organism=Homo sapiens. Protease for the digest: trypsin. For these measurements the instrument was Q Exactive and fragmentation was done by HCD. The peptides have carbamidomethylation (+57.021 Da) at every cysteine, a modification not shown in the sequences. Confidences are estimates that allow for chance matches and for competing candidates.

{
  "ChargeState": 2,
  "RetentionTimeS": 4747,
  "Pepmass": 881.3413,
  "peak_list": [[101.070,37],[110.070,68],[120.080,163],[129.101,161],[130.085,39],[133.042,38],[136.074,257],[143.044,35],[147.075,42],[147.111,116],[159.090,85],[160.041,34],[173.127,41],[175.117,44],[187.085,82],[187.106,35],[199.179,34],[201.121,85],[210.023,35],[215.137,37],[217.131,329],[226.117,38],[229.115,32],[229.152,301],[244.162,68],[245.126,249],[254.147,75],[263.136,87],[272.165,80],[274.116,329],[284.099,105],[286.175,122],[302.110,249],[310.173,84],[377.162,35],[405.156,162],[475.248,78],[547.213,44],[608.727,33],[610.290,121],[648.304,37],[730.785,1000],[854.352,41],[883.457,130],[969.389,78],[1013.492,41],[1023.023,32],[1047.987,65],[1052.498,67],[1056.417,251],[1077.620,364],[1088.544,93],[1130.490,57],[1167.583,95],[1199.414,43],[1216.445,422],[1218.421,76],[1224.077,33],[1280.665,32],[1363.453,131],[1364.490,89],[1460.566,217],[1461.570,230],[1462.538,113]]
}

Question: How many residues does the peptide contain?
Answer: The peptide is 13 residues long.

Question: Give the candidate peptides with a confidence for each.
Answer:
1. DWPFCSDEDWNYK (prob. 0.99)

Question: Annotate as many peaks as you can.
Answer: 120.080 is Imm-F; 129.101 is y1-H2O; 130.085 is y1-NH3; 133.042 is Imm-C(cam); 136.074 is Imm-Y; 147.111 is y1; 159.090 is Imm-W; 217.131 is int(PF-CO); 245.126 is int(PF); 274.116 is a2; 284.099 is b2-H2O; 302.110 is b2; 310.173 is y2; 405.156 is int(PFC); 608.727 is y9++; 610.290 is y4; 730.785 is y11++; 854.352 is y6; 969.389 is y7; 1056.417 is y8; 1199.414 is y9-NH3; 1216.445 is y9; 1460.566 is y11; 1461.570 is y11 M+1

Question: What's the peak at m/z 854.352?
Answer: m/z 854.352 is labelled y6, which refers to the last 6 residues (EDWNYK), charge 1+.

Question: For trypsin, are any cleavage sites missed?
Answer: None were missed.

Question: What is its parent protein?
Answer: Fibrinogen alpha chain (FGA, P02671), residues 51 to 63.